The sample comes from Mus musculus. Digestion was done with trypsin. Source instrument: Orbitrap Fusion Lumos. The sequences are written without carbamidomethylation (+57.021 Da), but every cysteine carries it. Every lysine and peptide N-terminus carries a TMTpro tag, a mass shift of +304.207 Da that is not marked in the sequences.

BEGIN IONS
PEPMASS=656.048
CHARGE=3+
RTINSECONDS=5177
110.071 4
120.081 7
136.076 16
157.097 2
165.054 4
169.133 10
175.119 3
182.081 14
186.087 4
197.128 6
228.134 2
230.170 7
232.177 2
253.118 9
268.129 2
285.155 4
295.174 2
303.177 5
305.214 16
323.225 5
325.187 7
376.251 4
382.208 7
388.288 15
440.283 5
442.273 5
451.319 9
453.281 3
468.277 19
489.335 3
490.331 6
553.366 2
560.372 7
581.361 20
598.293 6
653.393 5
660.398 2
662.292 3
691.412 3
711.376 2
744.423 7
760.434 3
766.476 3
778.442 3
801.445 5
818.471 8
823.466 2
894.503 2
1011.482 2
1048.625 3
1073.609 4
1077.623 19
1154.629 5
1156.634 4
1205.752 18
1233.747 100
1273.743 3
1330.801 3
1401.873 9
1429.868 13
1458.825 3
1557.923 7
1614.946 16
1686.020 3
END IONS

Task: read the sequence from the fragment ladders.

Taking the precursor at m/z 656.048 with its charge of 3+, we get a neutral mass of 1965.122 Da.

b ions: N-terminus first, starting mass one proton (1.007):
b1 468.277: +467.270 = Y with the terminal +304.21
b2 581.361: +113.084 = L/I
b3 744.423: +163.062 = Y
b4 801.445: +57.022 = G
b5 1233.747: +432.302 = K(+304.21)
b6 1330.801: +97.054 = P
b7 1429.868: +99.067 = V
b8 1557.923: +128.055 = Q
b9 1614.946: +57.023 = G
The whole peptide (MH+ - H2O) lies 333.17 above the last b ion, matching a gap of unknown composition

Combined: YLYGKPVQG[333.17]. These steps give only the mass of each gap. I and L are not distinguished.

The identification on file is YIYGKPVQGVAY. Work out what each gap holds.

- VAY: calculated 333.169, observed 333.17
Its calculated mass is 1965.122 Da, and the precursor gives 1965.122.

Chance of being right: 99%
Matched peaks: 182.081: y1 +Y, 253.118: y2 +A, 468.277: b1 +Y, 581.361: b2 +I, 744.423: b3 +Y, 801.445: b4 +G, 1233.747: b5 +K, 1330.801: b6 +P, 1429.868: b7 +V, 1557.923: b8 +Q, 1614.946: b9 +G, 440.283: a1, 553.366: a2, 1205.752: a5, 1401.873: a7, 157.097: int. GV, 169.133: int. PV-CO, 186.087: int. QG, 197.128: int. PV, 228.134: int. VQ, 285.155: int. VQG, 325.187: int. PVQ, 382.208: int. PVQG, 490.331: int. GK, 653.393: int. YGK, 766.476: int. IYGK, 136.076: immonium Y, 305.214: cleaved tag